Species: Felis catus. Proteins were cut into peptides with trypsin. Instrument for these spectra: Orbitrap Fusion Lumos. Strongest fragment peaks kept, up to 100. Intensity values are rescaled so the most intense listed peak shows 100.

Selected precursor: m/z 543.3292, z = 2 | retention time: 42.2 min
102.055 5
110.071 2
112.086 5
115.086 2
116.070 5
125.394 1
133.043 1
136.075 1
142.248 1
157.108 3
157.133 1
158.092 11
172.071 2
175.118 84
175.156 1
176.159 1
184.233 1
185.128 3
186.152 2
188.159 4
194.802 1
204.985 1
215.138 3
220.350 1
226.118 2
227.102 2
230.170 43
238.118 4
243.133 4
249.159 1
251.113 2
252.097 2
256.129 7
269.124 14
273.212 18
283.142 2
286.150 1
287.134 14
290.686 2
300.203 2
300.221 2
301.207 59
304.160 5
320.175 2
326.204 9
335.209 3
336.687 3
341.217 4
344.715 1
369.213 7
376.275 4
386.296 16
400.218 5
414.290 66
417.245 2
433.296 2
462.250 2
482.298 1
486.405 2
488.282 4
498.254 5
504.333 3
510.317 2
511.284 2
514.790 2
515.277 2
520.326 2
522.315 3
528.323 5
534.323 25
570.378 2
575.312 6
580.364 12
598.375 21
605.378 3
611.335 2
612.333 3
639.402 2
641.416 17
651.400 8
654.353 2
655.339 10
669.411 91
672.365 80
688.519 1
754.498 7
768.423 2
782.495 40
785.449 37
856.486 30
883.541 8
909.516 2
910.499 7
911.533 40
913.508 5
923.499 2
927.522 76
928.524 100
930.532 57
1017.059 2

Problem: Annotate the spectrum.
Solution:
ion	m/z
b5	669.411
y1	175.118
y6	672.365
b2	414.290
b1	301.207
whole tag	230.170
b6	782.495
b7	911.533
y7	785.449
precursor-H2O²⁺	534.323
b4	598.375
a1	273.212
a5	641.416
a2	386.296
y2-NH3	287.134
b4-H2O	580.364
y1-NH3	158.092
y6-NH3	655.339
b5-H2O	651.400
a7	883.541
a6	754.498
int(PSA)	256.129
int(LPSA)	369.213
y5	575.312
immonium R-NH3	112.086
int(PSAIE)	498.254
immonium E	102.055
y3-NH3	400.218
y2	304.160
y4	488.282
int(PSA-H2O)	238.118
int(IE)	243.133
y6²⁺	336.687
y1-H2O	157.108
int(IE-CO)	215.138
int(AI)	185.128
y7-NH3	768.423
y6-H2O	654.353
y3	417.245
a4	570.378
y2-H2O	286.150
int(AI-CO)	157.133

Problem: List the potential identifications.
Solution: (tmt)-ALPSAIER (almost certain, 99%)

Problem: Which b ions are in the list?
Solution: b1, b2, b4, b5, b6 and b7.